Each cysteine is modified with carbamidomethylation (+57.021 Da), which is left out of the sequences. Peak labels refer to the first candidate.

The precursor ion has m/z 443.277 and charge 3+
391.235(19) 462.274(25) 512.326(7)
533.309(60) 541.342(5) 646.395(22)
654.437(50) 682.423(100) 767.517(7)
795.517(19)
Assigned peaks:
mz,ion
391.24,y3
462.27,y4
512.33,b4
533.31,y5
646.40,y6
654.44,a6
682.42,b6
767.52,a7
795.52,b7
Candidate: IRIEGLLAAFPK
Estimated probability: 90%
Chemical formula: C63H106N16O15
Monoisotopic mass: 1326.8024 Da
Cleavages seen: 5 of 11
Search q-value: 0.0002
Measured neutral mass: 1326.809 Da
Residues the ladder does not order: I1-E4, G5-L6, F10-K12

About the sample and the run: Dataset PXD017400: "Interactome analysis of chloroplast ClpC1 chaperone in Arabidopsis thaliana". The sample derives from Arabidopsis thaliana. The sample was digested using trypsin. Spectrometer: Q Exactive.